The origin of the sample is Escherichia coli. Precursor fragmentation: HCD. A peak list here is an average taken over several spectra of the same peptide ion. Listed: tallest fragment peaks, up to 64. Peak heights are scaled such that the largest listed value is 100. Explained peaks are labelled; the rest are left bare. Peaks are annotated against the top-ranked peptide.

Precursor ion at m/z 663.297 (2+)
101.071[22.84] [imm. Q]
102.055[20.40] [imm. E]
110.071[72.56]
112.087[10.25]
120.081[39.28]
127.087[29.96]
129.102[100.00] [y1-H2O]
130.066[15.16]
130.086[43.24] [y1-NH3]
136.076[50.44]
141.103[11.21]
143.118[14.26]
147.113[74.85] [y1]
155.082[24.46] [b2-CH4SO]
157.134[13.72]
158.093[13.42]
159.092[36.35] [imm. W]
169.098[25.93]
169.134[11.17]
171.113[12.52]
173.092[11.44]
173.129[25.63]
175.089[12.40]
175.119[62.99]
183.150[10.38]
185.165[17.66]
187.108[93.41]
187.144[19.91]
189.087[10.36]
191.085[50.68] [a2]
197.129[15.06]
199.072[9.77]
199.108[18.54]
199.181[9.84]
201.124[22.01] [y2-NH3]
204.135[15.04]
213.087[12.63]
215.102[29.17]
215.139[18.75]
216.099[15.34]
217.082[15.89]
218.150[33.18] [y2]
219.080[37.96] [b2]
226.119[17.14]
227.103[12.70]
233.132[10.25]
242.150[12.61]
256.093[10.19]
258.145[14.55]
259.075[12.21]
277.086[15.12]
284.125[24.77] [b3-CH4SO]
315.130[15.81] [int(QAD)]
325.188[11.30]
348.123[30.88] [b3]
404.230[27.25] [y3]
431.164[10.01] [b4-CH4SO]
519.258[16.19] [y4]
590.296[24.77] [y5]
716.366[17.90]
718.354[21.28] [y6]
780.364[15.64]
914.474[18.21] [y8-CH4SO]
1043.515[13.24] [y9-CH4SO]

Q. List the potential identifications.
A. M(+15.99)AEM(+15.99)IQADWAK
Certainty: very strong, 99%
Other candidates: nothing close

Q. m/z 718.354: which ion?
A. m/z 718.354, ion y6, the last 6 residues (QADWAK), charge 1+.

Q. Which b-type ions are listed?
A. b2 and b3.